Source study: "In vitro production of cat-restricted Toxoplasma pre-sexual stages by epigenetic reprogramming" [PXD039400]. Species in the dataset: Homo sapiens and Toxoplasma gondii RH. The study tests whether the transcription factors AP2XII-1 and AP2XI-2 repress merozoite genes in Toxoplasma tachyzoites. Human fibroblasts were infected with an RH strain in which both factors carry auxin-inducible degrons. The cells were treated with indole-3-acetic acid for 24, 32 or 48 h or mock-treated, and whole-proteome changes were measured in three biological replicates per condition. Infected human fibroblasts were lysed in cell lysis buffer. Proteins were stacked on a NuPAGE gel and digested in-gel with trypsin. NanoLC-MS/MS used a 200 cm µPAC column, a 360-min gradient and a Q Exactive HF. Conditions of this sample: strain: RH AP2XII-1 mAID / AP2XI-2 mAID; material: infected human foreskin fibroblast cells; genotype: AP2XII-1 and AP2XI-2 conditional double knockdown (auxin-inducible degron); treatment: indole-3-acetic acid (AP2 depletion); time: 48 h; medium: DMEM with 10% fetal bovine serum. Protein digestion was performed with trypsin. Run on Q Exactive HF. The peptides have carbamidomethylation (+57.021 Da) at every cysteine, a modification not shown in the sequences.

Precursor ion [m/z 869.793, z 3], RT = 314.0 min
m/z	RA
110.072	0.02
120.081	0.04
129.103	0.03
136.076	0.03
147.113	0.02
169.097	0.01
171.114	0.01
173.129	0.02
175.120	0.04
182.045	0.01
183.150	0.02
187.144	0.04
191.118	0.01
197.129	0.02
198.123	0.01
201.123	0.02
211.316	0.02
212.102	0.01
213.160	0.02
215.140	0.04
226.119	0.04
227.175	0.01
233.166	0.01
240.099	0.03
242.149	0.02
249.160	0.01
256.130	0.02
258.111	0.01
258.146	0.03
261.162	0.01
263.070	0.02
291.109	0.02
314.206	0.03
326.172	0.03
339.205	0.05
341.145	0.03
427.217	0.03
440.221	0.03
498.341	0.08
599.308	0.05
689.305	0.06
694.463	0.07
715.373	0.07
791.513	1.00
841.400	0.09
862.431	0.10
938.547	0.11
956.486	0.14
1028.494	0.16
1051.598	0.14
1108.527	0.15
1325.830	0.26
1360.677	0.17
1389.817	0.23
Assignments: 175.120 (y1), 498.341 (y4), 694.463 (y6), 791.513 (y7), 938.547 (y8), 1389.817 (y12), 263.070 (b2), 1325.830 (y12-CH4SO), 169.097 (int(PA)), 171.114 (int(AV)), 197.129 (int(VP)), 198.123 (int(PQ-CO)), 226.119 (int(PQ)), 227.175 (int(LL)), 242.149 (int(QL)), 256.130 (int(SPA)), 326.172 (int(PLD)), 339.205 (int(PQL)), 120.081 (immonium F)
Top candidate: DM[+15.9949]PLDEFSPAVPQLLM[+15.9949]PPVPILR (confidence 0.90)
Modifications: oxidation on M2 and oxidation on M16; Formula: C119H191N27O34S2; Theoretical neutral mass: 2606.3488 Da; Explained intensity: 55%; Protein match: Coatomer alpha subunit, putative (BN1205_090650, B9QK32); Protein's organism: Toxoplasma gondii; Neutral mass: 2606.357 Da